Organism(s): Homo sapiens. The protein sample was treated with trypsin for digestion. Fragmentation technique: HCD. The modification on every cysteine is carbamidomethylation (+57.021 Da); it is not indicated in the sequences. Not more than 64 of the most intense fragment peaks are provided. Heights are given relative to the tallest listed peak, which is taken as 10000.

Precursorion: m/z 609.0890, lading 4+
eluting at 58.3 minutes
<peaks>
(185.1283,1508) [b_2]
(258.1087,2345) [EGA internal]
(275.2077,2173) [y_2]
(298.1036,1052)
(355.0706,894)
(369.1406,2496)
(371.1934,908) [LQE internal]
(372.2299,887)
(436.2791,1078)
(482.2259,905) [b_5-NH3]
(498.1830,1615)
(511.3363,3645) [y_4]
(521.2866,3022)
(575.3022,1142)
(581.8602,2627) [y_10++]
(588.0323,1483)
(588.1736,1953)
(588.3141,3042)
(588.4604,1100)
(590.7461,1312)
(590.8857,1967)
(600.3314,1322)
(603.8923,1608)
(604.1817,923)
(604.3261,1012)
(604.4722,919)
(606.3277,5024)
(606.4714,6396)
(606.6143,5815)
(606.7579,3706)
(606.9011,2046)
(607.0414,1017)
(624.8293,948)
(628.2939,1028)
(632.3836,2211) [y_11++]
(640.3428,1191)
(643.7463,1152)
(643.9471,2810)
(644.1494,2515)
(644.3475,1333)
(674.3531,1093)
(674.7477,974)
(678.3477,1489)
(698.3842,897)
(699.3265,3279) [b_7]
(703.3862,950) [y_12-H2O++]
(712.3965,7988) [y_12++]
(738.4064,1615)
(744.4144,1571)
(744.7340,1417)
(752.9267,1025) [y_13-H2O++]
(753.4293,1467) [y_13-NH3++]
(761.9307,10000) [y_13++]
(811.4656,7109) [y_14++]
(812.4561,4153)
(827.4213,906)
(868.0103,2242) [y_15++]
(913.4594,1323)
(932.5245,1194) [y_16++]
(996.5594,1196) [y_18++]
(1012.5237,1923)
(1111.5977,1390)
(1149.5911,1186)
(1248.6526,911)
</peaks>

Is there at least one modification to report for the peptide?
No modifications to list.

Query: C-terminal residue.
K, lysine.

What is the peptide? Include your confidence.
- ALQEGAEIVVCTPGRLIDHVKK [99%]

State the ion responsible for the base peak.
For m/z 761.9307, the assignment is y_13++: the last 13 residues (VCTPGRLIDHVKK), charge 2+.